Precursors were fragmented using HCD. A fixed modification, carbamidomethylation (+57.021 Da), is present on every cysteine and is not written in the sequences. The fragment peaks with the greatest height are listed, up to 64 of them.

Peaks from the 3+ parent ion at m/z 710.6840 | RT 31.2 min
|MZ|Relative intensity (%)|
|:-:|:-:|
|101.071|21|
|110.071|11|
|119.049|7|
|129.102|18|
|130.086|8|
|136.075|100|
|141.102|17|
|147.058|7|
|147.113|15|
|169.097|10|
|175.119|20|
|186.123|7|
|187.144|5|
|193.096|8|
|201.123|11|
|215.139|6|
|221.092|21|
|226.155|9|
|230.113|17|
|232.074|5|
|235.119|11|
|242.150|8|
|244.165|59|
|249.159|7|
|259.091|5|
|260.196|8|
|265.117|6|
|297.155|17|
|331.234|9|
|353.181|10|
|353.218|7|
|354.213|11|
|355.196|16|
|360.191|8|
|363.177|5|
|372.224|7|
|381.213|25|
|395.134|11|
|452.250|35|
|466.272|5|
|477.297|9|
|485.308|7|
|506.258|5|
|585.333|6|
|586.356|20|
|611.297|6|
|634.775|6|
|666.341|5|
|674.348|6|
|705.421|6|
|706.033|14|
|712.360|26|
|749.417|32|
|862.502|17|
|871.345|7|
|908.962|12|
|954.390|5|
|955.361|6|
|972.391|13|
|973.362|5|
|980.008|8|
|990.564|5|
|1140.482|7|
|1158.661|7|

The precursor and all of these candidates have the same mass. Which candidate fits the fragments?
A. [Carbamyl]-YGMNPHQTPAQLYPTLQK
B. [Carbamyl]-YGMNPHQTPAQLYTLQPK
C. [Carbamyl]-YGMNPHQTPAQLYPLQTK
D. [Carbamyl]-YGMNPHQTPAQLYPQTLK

B, sequence [Carbamyl]-YGMNPHQTPAQLYTLQPK. Number of matched b and y ions: 11 for A, 14 for B, 11 for C and 12 for D.

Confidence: 99%
Fragment annotation:
101.071 immonium Q
110.071 immonium H
129.102 y(1)-H2O
130.086 y(1)-NH3
136.075 immonium Y
141.102 PA-CO internal
147.113 y(1)
169.097 PA internal
187.144 TL-CO internal
215.139 TL internal
226.155 y(2)-H2O
230.113 QT internal
235.119 PH internal
242.150 QL internal
244.165 y(2)
265.117 YT internal
297.155 PAQ internal
354.213 y(3)-H2O
355.196 y(3)-NH3
363.177 PHQ internal
372.224 y(3)
395.134 b(3)
485.308 y(4)
506.258 QLYT internal
586.356 y(5)
634.775 b(11)^2
674.348 PAQLYT internal
749.417 y(6)
862.502 y(7)
871.345 b(7)
954.390 b(8)-H2O
955.361 b(8)-NH3
972.391 b(8)
990.564 y(8)
1140.482 b(10)
1158.661 y(10)